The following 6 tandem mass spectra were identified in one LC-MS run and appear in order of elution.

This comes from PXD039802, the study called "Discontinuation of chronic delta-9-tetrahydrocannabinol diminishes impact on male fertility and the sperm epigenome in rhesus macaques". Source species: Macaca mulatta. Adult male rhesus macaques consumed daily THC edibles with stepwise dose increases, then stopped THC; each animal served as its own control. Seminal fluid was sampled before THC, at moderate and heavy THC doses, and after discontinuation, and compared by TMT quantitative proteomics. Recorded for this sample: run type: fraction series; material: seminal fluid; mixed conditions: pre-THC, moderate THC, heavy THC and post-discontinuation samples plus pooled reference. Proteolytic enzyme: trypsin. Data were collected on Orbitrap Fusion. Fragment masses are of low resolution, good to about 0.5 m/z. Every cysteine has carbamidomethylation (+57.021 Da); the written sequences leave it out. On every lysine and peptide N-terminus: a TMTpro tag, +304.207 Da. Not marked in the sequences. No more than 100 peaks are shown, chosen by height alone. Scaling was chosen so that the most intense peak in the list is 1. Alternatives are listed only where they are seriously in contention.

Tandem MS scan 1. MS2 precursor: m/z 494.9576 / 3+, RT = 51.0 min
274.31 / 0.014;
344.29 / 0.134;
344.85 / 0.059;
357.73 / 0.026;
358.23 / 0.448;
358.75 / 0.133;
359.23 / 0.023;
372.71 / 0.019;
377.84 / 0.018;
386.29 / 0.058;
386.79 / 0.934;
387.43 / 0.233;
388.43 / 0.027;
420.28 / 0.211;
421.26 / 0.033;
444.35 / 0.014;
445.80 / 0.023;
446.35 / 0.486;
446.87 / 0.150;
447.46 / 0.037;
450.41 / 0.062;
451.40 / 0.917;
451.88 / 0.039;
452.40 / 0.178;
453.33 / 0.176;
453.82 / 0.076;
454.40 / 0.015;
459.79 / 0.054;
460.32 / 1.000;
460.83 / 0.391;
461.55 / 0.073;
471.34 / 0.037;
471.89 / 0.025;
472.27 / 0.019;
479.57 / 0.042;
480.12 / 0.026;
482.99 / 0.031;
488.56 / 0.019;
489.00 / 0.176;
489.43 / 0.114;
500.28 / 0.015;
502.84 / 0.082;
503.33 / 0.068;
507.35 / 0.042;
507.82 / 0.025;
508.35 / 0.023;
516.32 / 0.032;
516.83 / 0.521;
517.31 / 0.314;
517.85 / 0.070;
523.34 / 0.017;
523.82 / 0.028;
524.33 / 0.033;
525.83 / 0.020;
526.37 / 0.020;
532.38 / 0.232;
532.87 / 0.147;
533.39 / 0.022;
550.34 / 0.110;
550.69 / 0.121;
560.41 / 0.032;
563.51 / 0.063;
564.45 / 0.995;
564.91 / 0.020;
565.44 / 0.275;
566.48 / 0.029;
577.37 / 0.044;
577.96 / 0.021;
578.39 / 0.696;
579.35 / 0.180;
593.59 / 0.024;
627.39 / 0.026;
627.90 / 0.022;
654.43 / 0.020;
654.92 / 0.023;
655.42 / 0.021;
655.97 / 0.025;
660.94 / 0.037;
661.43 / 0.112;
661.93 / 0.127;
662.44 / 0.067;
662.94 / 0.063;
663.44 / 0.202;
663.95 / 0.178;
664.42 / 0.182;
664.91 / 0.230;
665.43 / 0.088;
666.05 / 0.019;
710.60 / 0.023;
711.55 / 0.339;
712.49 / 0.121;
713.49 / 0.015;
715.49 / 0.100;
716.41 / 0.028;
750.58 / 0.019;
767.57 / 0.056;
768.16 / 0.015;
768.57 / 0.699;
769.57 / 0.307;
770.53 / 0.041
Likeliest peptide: DSAHGFLK
Estimated confidence: 99%
Calculated mass: 1481.8488 Da
Cleavages seen: 7 of 7
Matched peaks: 358.23 = b4(2+), 386.79 = b5(2+), 420.28 = b1, 421.26 = b1 isotope, 451.40 = y1, 460.32 = b6(2+), 507.35 = b2, 516.83 = b7(2+), 532.38 = y7(2+), 550.34 = a3, 560.41 = b3-H2O, 564.45 = y2, 578.39 = b3, 579.35 = b3 isotope, 711.55 = y3, 712.49 = y3 isotope, 715.49 = b4, 716.41 = b4 isotope, 768.57 = y4, 769.57 = y4 isotope

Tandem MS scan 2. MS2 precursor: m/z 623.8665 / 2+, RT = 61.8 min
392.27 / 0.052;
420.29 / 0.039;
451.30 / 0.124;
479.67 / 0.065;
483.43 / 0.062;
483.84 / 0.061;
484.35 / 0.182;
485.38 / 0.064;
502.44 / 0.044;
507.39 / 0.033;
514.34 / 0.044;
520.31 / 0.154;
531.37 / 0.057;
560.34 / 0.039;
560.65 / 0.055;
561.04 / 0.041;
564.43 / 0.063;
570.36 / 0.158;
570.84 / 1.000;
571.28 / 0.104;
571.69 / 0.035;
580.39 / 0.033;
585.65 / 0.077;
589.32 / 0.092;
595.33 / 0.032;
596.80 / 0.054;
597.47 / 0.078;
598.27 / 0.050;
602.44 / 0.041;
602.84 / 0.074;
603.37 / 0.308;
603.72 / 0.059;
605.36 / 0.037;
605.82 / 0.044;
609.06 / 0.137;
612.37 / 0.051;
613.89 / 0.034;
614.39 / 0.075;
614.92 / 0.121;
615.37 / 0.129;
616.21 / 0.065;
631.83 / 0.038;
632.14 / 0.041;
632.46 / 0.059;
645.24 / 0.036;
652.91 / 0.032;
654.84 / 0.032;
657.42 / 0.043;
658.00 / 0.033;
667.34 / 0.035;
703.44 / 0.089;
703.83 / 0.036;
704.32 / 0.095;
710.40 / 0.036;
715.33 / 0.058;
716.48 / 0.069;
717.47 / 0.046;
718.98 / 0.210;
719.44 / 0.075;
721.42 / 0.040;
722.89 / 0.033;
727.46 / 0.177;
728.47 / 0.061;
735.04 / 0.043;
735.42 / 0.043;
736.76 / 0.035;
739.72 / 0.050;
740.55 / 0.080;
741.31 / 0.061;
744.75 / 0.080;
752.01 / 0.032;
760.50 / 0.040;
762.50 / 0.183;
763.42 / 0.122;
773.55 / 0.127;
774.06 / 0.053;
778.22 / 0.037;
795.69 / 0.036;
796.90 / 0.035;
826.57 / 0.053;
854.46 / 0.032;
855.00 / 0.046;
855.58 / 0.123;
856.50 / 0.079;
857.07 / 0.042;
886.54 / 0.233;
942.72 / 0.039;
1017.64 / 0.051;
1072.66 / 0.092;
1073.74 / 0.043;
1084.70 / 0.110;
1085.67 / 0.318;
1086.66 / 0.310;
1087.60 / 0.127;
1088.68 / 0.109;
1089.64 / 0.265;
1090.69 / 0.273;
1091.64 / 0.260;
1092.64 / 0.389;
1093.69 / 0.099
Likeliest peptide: SQPVGLWR
Estimated confidence: 90%
Calculated mass: 1245.7154 Da
Cleavages seen: 6 of 7
Matched peaks: 392.27 = b1, 514.34 = y4-NH3, 520.31 = b2, 531.37 = y4, 589.32 = a3, 614.92 = precursor-H2O(2+), 710.40 = y6-NH3, 716.48 = b4, 727.46 = y6, 728.47 = y6 isotope, 773.55 = b5, 855.58 = y7, 856.50 = y7 isotope, 886.54 = b6, 1072.66 = b7, 1073.74 = b7 isotope

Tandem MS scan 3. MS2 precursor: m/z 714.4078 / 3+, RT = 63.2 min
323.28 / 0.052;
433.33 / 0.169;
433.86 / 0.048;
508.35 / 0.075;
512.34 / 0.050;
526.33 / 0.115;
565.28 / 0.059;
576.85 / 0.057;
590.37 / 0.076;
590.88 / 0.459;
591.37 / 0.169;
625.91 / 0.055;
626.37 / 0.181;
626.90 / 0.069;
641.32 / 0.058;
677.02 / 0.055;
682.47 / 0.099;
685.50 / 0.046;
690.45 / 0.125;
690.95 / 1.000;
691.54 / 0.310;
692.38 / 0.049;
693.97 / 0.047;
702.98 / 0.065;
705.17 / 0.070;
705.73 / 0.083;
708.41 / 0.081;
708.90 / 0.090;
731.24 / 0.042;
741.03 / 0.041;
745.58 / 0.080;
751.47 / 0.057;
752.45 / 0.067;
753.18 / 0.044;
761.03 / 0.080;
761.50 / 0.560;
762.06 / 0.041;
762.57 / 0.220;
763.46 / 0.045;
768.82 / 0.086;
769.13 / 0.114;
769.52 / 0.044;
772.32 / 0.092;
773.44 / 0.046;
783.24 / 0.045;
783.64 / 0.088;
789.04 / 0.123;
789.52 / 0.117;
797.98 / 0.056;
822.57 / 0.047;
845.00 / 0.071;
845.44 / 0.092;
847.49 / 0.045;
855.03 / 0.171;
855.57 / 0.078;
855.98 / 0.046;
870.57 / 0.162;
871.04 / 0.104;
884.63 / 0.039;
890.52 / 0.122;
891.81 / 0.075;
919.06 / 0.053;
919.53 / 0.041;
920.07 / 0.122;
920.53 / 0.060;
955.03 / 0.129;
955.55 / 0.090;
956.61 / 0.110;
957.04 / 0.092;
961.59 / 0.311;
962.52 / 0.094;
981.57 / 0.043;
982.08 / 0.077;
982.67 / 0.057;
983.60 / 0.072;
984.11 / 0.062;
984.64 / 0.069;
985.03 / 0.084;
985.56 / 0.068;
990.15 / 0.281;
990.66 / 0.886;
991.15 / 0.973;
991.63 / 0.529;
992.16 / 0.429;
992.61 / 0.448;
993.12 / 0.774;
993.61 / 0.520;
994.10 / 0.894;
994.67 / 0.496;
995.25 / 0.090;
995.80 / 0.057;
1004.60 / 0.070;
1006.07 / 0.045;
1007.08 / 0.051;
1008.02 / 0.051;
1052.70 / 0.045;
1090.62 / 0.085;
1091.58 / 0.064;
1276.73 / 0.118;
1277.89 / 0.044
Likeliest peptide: QKWEAEPVYVQR
Estimated confidence: 99%
Calculated mass: 2140.1926 Da
Cleavages seen: 10 of 11
Matched peaks: 433.33 = b1, 526.33 = b3(2+), 565.28 = y4, 590.88 = b4(2+), 626.37 = b5(2+), 690.95 = b6(2+), 708.41 = precursor-H2O(3+), 761.50 = y6, 789.04 = b8(2+), 855.03 = y11(2+), 870.57 = b9(2+), 890.52 = y7, 920.07 = b10(2+), 961.59 = y8, 962.52 = y8 isotope, 984.11 = b11(2+), 1090.62 = y9, 1091.58 = y9 isotope, 1276.73 = y10, 1277.89 = y10 isotope

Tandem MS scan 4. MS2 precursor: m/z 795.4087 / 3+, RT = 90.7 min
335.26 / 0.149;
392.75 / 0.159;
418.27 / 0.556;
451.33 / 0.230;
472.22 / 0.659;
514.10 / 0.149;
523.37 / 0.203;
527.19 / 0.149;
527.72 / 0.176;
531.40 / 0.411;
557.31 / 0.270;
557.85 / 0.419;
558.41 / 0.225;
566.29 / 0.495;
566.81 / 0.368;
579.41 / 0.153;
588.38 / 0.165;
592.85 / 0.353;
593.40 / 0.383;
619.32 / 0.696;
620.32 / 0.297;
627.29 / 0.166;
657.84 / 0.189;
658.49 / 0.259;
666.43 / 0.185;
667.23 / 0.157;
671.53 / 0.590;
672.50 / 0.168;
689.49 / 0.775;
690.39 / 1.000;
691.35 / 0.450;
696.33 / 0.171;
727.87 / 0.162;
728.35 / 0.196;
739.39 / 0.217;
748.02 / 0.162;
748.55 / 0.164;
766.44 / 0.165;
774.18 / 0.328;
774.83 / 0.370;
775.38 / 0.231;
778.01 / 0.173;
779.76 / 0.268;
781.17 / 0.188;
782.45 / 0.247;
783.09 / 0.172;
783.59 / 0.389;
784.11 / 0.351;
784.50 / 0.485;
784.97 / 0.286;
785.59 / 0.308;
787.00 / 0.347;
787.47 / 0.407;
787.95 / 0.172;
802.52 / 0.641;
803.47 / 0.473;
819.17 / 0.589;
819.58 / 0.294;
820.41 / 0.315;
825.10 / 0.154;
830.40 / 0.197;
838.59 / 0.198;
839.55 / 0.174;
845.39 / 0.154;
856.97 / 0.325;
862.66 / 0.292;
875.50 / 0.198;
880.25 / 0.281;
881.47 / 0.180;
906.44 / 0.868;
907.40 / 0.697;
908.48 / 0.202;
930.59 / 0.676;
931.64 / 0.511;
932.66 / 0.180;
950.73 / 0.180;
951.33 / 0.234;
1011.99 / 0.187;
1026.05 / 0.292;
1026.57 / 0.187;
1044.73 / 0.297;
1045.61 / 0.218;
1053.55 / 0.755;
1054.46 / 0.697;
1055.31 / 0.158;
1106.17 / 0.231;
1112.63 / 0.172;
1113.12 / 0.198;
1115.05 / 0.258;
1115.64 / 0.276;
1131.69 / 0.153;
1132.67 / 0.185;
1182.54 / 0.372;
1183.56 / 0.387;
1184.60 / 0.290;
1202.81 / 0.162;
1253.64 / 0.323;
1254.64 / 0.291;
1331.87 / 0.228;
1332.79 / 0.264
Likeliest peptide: IIGTLQNSAEFSEAFHCR
Estimated confidence: 99%
Calculated mass: 2383.1915 Da
Cleavages seen: 16 of 17
Matched peaks: 335.26 = y2, 418.27 = b1, 472.22 = y3, 531.40 = b2, 588.38 = b3, 592.85 = b9-H2O(2+), 619.32 = y4, 620.32 = y4 isotope, 627.29 = y10(2+), 666.43 = b10(2+), 689.49 = b4, 690.39 = y5, 691.35 = y5 isotope, 727.87 = y12(2+), 783.59 = b12(2+), 802.52 = b5, 906.44 = y7, 930.59 = b6, 931.64 = b6 isotope, 1044.73 = b7, 1045.61 = b7 isotope, 1053.55 = y8, 1131.69 = b8, 1182.54 = y9, 1202.81 = b9, 1253.64 = y10, 1254.64 = y10 isotope, 1331.87 = b10

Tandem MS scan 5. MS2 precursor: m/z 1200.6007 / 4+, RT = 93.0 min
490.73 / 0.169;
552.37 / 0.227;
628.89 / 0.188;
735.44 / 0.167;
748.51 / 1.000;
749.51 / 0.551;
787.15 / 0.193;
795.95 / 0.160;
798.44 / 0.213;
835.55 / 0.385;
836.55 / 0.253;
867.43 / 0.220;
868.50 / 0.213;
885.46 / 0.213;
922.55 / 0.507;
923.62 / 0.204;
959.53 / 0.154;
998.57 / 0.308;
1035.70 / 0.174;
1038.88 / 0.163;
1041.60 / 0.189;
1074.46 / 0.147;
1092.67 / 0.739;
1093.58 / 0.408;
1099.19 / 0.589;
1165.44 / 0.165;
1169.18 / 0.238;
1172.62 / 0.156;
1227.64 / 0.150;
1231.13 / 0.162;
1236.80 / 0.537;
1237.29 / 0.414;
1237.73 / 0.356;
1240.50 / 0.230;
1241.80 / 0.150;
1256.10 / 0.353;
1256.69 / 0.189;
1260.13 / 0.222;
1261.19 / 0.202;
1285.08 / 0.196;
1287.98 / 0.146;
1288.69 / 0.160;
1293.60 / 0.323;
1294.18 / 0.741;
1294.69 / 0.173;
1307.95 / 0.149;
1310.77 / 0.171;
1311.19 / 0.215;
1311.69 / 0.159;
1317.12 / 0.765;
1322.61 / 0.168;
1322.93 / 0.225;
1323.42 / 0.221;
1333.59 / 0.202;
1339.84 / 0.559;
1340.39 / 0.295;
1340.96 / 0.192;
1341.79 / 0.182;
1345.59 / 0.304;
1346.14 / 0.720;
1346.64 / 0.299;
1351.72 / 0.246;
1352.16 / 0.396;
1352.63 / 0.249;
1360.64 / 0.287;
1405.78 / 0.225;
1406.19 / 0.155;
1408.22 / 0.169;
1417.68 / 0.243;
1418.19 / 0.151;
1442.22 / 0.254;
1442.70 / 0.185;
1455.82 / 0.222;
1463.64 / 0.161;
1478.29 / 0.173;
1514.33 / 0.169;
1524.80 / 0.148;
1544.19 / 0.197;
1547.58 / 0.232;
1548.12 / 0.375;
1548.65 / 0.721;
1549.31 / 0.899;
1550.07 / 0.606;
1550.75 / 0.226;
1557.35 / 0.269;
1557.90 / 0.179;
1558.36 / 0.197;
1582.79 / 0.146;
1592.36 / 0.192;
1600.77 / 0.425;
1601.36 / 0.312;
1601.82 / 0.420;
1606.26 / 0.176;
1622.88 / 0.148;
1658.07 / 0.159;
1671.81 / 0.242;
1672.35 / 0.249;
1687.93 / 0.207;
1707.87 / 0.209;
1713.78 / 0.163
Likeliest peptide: DNTYSLSSTLTLSSTDYQSHNVYACEVTHQGLSSPVTK
Estimated confidence: 99%
Calculated mass: 4798.3529 Da
Cleavages seen: 16 of 37
Matched peaks: 552.37 = y2, 748.51 = y4, 749.51 = y4 isotope, 798.44 = b4, 835.55 = y5, 836.55 = y5 isotope, 867.43 = b5-H2O, 885.46 = b5, 922.55 = y6, 923.62 = y6 isotope, 959.53 = y15(2+), 998.57 = b6, 1035.70 = y7, 1092.67 = y8, 1093.58 = y8 isotope, 1172.62 = b8, 1236.80 = b30(3+), 1260.13 = y20(2+), 1293.60 = b32(3+), 1310.77 = b21(2+), 1360.64 = b22(2+), 1557.90 = y12, 1582.79 = b12-H2O, 1687.93 = b13

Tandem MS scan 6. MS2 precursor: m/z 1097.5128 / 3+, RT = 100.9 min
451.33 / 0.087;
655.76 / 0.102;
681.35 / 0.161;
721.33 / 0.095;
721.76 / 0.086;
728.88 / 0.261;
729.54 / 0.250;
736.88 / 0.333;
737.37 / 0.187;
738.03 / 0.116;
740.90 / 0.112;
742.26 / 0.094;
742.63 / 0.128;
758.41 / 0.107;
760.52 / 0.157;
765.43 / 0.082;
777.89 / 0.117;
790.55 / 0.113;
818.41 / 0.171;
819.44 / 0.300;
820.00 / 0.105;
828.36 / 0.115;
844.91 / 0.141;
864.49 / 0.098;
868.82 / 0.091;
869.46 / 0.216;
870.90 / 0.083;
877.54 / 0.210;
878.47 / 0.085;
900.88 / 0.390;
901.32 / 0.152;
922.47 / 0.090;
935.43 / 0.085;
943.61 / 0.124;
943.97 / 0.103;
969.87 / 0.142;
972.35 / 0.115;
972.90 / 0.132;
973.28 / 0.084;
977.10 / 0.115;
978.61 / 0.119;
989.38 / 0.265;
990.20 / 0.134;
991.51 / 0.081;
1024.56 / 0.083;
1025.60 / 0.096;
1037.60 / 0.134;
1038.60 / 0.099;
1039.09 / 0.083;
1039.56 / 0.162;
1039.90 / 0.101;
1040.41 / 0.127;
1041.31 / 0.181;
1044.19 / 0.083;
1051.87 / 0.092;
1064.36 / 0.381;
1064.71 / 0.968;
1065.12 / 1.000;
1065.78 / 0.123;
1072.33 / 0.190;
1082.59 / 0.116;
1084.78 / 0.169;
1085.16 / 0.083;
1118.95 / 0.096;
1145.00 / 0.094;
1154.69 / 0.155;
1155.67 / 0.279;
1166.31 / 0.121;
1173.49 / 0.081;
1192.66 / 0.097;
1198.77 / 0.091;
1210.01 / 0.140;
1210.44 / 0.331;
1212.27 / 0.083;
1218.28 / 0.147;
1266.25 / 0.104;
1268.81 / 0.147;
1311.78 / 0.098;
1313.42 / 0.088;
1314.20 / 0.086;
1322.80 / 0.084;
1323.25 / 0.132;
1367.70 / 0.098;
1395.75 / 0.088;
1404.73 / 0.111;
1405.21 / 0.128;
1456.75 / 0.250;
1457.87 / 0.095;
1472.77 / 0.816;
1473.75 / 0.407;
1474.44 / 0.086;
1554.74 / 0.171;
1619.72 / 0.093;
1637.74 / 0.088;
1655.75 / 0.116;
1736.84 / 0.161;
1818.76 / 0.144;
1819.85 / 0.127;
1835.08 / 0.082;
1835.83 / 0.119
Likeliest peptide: DFNPVCGTDMITYPNECTLCM(ox)K
Estimated confidence: 90%
Calculated mass: 3289.5083 Da
Cleavages seen: 9 of 21
Matched peaks: 451.33 = y1, 681.35 = b3, 736.88 = y9(2+), 758.41 = y3, 777.89 = b11(2+), 818.41 = y10(2+), 819.44 = b12-H2O(2+), 828.36 = b12(2+), 877.54 = b5, 878.47 = b5 isotope, 900.88 = b13-H2O(2+), 1037.60 = b6, 1038.60 = b6 isotope, 1210.44 = b18(2+), 1472.77 = y9, 1473.75 = y9 isotope, 1554.74 = b11, 1655.75 = b12, 1736.84 = y11